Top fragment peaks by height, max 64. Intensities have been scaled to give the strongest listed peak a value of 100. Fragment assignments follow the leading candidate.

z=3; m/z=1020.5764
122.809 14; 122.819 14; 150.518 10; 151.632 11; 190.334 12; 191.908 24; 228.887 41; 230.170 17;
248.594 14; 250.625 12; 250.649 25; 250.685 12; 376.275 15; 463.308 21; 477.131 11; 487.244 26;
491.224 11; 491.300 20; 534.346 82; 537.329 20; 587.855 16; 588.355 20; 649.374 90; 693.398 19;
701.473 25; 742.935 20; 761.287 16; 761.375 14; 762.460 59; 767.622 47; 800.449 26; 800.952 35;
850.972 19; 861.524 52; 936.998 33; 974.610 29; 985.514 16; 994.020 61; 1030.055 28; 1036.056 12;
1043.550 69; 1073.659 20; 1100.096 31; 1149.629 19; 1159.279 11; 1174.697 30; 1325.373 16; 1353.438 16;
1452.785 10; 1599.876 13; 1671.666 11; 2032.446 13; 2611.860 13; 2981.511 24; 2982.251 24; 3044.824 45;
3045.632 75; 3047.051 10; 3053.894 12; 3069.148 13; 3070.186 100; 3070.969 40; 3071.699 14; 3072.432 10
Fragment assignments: 376.28 -> y1; 463.31 -> y2; 534.35 -> y3; 649.37 -> y4; 762.46 -> y5; 861.52 -> y6; 974.61 -> y7; 701.47 -> b2; 1073.66 -> b5; 537.33 -> b5++; 1174.70 -> b6; 587.86 -> b6++; 693.40 -> b8++; 742.94 -> b9++; 1599.88 -> b10; 800.45 -> b10++; 850.97 -> b11++; 937.00 -> b13++; 994.02 -> b14++; 1043.55 -> b15++; 1100.10 -> b16++; 1149.63 -> b17++; 985.51 -> b14-NH3++; 230.17 -> tag ion; 588.36 -> b6++ 13C; 800.95 -> b10++ 13C
Possible identities:
1) [TMT6plex]-NK[TMT6plex]PQFTPNVDTGDNVIVIN[Deamidated]ASK[TMT6plex] [99%]
Calculated monoisotopic mass: 3058.6908 Da | Mass error: +5.4 ppm | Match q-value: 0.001 | From protein: Large ribosomal subunit protein uL13 (rplM, A0A0D6U8S2) | Protein positions: 41-62 | Protein's organism: Lacticaseibacillus rhamnosus | Precursor neutral mass: 3058.707 Da

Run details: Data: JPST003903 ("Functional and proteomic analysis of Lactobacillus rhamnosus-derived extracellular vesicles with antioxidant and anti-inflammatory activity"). The sample derives from Lacticaseibacillus rhamnosus. Vesicles lysed in 8 M urea, reduced with DTT, alkylated with iodoacetamide, trypsin digested, C18 desalted, TMT 6-plex labelled and pooled; nano-LC on PepMap C18 50 cm, 180 min gradient, Orbitrap Exploris 480. Conditions of this sample: strain: BS-Pro-8 (KCTC 15876BP); material: bacterial vesicles (extracellular vesicles and cell-derived vesicles, pooled); method: TMT 6-plex, nano-LC C18, Orbitrap Exploris 480; tmt channels: extracellular vesicles and cell-derived vesicles. For digestion, trypsin was used. MS/MS fragmentation: HCD.